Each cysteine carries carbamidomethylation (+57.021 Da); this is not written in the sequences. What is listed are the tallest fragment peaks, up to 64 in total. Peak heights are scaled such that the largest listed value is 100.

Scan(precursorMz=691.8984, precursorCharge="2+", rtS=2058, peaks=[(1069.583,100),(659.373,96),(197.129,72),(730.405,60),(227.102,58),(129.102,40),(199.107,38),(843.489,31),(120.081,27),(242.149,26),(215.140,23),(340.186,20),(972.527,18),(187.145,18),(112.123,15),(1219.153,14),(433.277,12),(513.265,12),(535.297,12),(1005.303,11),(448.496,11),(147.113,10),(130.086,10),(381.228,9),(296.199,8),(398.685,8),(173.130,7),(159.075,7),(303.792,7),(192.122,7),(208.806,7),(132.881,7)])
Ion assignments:
147.113: y1 +K
433.277: y4 +TGK
659.373: y6 +PE
730.405: y7 +A
843.489: y8 +I
972.527: y9 +E
1069.583: y10 +P
535.297: y10^2
215.140: b2 +IT
129.102: y1-H2O
130.086: y1-NH3
197.129: b2-H2O
296.199: b3-H2O
187.145: a2
159.075: int TG
199.107: int PE-CO
227.102: int PE
340.186: int PEI
513.265: int PETGK
Call: ITVPEIAPETGKK
Confidence: near certain, 99%
Alternative assignments: none
Modifications: none
Matched intensity: 81%
Bond coverage: 8 of 12
Neutral mass: 1381.782 Da
Stretches of unproven order: I1-T2, P8-E9, T10-K12

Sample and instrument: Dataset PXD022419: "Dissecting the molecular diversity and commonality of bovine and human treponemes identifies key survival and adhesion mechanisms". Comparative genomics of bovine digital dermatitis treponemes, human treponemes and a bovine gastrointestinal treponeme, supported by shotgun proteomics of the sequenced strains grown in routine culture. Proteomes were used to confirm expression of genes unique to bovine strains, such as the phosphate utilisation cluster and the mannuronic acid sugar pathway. Sample conditions: organism: Treponema pedis; material: cell pellet. Digestion was done with trypsin. The mass spectrometer was Q Exactive.